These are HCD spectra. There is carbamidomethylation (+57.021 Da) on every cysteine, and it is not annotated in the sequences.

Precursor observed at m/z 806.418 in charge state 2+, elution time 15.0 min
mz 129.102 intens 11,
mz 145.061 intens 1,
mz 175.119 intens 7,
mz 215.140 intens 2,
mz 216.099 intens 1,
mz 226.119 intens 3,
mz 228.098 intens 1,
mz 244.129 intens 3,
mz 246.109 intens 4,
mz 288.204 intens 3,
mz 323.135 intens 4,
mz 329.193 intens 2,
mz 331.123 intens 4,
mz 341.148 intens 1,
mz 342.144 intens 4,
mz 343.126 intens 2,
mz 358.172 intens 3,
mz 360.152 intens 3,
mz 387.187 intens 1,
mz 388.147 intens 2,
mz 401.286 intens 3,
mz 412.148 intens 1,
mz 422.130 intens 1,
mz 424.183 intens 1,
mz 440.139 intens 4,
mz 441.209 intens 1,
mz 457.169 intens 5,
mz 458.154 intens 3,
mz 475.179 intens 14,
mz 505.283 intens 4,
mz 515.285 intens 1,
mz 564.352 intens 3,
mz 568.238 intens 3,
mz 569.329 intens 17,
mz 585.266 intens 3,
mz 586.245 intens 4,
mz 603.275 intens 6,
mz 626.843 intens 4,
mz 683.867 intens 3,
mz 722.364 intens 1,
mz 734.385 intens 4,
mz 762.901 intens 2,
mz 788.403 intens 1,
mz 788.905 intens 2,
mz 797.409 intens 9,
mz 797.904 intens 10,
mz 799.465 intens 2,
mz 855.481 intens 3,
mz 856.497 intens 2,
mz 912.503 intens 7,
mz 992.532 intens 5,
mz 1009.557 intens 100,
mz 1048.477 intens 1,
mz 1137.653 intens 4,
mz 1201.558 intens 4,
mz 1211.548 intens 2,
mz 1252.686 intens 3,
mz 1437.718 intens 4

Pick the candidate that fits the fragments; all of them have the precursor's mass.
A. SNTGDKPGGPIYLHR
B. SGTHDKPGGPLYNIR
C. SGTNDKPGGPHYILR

C fits best. The b and y ions that match come to 14 for A, 8 for B and 23 for C.

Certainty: confident
Assigned peaks: b2 at 145.06 | y1 at 175.12 | internal TN at 216.10 | b3-H2O at 228.10 | internal DK at 244.13 | b3 at 246.11 | y2 at 288.20 | internal TND at 331.12 | b4-H2O at 342.14 | b4-NH3 at 343.13 | internal NDK at 358.17 | b4 at 360.15 | internal GTND at 388.15 | y3 at 401.29 | b5-H2O at 457.17 | b5-NH3 at 458.15 | b5 at 475.18 | y9(2+) at 505.28 | y4 at 564.35 | y10(2+) at 569.33 | b6-H2O at 585.27 | b6-NH3 at 586.25 | b6 at 603.28 | y11(2+) at 626.84 | y12(2+) at 683.87 | y13(2+) at 734.39 | y14(2+) at 762.90 | p-H2O(2+) at 797.41 | p-NH3(2+) at 797.90 | y7 at 855.48 | y8 at 912.50 | y9-NH3 at 992.53 | y9 at 1009.56 | b11 at 1048.48 | y10 at 1137.65 | b12 at 1211.55 | y11 at 1252.69 | b14 at 1437.72